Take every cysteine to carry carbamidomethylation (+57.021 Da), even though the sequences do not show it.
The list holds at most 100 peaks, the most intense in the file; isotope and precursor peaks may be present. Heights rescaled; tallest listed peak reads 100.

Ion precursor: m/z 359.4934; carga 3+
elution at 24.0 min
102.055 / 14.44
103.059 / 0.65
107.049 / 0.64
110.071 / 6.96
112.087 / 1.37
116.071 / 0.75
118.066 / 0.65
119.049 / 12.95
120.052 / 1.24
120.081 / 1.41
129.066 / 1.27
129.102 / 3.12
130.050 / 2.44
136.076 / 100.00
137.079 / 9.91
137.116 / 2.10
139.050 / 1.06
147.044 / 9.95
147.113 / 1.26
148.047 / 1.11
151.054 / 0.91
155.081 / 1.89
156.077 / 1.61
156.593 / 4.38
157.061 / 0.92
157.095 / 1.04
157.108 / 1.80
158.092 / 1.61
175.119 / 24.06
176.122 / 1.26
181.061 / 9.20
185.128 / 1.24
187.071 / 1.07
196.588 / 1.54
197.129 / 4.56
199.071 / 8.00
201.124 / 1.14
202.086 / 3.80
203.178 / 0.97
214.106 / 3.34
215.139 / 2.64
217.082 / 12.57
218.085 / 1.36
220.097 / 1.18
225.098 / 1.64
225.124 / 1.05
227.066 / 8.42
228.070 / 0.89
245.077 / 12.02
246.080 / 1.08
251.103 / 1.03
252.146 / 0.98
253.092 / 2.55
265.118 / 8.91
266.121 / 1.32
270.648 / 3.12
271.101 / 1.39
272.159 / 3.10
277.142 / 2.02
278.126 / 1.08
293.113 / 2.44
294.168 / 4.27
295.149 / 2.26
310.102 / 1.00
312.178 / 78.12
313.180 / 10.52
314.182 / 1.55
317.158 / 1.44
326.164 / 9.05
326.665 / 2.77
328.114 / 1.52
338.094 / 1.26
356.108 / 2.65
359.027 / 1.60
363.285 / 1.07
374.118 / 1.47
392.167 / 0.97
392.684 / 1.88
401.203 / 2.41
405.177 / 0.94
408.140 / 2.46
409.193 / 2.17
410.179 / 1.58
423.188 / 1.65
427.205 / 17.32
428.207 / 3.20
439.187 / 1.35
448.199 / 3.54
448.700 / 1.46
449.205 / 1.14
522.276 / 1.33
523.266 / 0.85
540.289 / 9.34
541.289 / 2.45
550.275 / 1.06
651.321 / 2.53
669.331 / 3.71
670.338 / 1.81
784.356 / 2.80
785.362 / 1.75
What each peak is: 175.119: y1+ +R; 312.178: y2+ +H; 156.593: y2++; 427.205: y3+ +N[Deamidated]; 214.106: y3++; 540.289: y4+ +I; 270.648: y4++; 669.331: y5+ +E; 784.356: y6+ +D; 392.684: y6++; 293.113: b2+ +YE; 408.140: b3+ +D; 157.108: y1-H2O+; 158.092: y1-NH3+; 294.168: y2-H2O+; 295.149: y2-NH3+; 409.193: y3-H2O+; 410.179: y3-NH3+; 522.276: y4-H2O+; 523.266: y4-NH3+; 651.321: y5-H2O+; 326.164: y5-H2O++; 448.199: y7-H2O++; 265.118: a2+; 217.082: internal-ED-CO; 225.098: internal-N[Deamidated]H-CO; 227.066: internal-ED-H2O; 245.077: internal-ED; 253.092: internal-N[Deamidated]H; 356.108: internal-EDE-H2O; 374.118: internal-EDE; 102.055: Imm-E; 110.071: Imm-H; 112.087: Imm-R-NH3; 136.076: Imm-Y; 103.059: Imm-E 13C; 137.079: Imm-Y 13C; 157.095: y2++ 13C; 176.122: y1+ 13C; 218.085: internal-ED-CO 13C; 228.070: internal-ED-H2O 13C; 246.080: internal-ED 13C; 266.121: a2+ 13C; 313.180: y2+ 13C; 314.182: y2+ 13C2; 326.665: y5-H2O++ 13C; 428.207: y3+ 13C; 448.700: y7-H2O++ 13C; 449.205: y7-H2O++ 13C2; 541.289: y4+ 13C; 670.338: y5+ 13C; 785.362: y6+ 13C
Candidate: YEDEIN[Deamidated]HR (0.99)
PTMs: deamidation on N6; Molecular formula: C45H65N13O18; Precursor mass error: +1.2 ppm; Bond coverage: 6 of 7; Protein match: Keratin, type II cytoskeletal 7 (KRT7, P08729); Residues: 180-187; Taxon: Homo sapiens; Precursor neutral mass: 1075.458 Da

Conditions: The sample analysed here came from Homo sapiens. The sample: material: breast tumour tissue (FFPE) spiked with super-SILAC mix. Proteins were subjected to digestion with trypsin. Tandem mass spectra were obtained by HCD.